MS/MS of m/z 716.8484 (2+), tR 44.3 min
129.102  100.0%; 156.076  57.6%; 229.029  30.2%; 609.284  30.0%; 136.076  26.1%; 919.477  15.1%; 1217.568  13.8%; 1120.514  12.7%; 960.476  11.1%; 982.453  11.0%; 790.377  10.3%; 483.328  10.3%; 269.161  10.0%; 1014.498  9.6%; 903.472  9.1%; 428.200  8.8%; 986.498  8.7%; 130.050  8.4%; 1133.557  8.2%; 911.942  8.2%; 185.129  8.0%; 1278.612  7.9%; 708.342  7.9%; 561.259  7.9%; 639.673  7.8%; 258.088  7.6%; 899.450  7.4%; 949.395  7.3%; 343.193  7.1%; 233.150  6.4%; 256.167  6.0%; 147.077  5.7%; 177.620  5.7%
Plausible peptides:
#1 KSPC[+57.0215]GLTEQYLH: 99%
Mods: carbamidomethylation on C4
Formula: C62H97N17O20S
Calculated mass: 1431.6816 Da
Error: +0.4 ppm
Share of listed intensity explained: 40%
Protein match: Microtubule-associated protein 1A (MAP1A, P78559)
Organism: Homo sapiens
Measured neutral mass: 1431.682 Da
Marked peaks:
m/z 136.076: imm Y
m/z 156.076: y1
m/z 269.161: y2
m/z 428.200: b8-H2O++
m/z 609.284: y10++
m/z 708.342: parent-NH3++
m/z 790.377: y6
m/z 903.472: y7
m/z 960.476: y8
m/z 1120.514: y9
m/z 1217.568: y10

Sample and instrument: The analysed material came from Homo sapiens. Sample details: material: frontal cortex; clinical group: Alzheimer's disease. Proteolysis: Lys-N. Instrument used: Orbitrap Eclipse. Fragmentation used: HCD.